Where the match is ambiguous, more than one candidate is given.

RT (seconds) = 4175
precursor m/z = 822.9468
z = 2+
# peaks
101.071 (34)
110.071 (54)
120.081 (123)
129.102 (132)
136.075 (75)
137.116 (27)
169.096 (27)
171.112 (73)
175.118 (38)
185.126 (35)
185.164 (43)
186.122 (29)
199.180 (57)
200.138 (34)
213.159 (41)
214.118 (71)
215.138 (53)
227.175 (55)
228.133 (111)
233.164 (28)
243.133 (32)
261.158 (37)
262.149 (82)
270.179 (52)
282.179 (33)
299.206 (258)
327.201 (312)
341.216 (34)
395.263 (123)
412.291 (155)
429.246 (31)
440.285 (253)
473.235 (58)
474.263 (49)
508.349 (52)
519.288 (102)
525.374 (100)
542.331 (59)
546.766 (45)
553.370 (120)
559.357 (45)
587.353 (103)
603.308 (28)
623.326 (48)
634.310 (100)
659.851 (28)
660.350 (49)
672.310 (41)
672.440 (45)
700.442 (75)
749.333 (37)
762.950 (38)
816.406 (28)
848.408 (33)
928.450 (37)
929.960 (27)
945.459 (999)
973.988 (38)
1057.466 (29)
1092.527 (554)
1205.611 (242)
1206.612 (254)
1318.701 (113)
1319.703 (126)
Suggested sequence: LGGVLLFPVDDKESR
Posterior probability: 99%
Molecular formula: C74H121N19O23
Bond coverage: 12 of 14
Protein match: Chromodomain-helicase-DNA-binding protein 1-like (CHD1L, Q86WJ1)
Protein positions: 777-791
Taxon: Homo sapiens
Neutral mass: 1643.879 Da
Order taken from the database: L1-G2, K12-E13
Marked peaks: 120.081 imm. F; 171.112 b(2)+; 175.118 y(1)+; 185.164 internal VL-CO; 199.180 internal LL-CO; 200.138 a(3)+; 213.159 internal VL; 214.118 internal GGV; 227.175 internal LL; 228.133 b(3)+; 233.164 internal LF-CO; 261.158 internal LF; 262.149 y(2)+; 270.179 internal GVL; 299.206 a(4)+; 327.201 b(4)+; 412.291 a(5)+; 440.285 b(5)+; 473.235 y(8)++; 519.288 y(4)+; 525.374 a(6)+; 546.766 y(9)++; 553.370 b(6)+; 603.308 y(10)++; 634.310 y(5)+; 659.851 y(11)++; 672.440 a(7)+; 700.442 b(7)+; 749.333 y(6)+; 848.408 y(7)+; 945.459 y(8)+; 1092.527 y(9)+; 1205.611 y(10)+; 1206.612 y(10)+ iso1; 1318.701 y(11)+; 1319.703 y(11)+ iso1

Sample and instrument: Organism: Homo sapiens. Experimental condition: extract: whole proteome; method: triplex SILAC (light/medium/heavy), basic reversed-phase fractionation, Q Exactive; silac mix: light lenalidomide 1 uM, medium lenalidomide 10 uM, heavy DMSO; fraction: 19. Precursors were fragmented using HCD.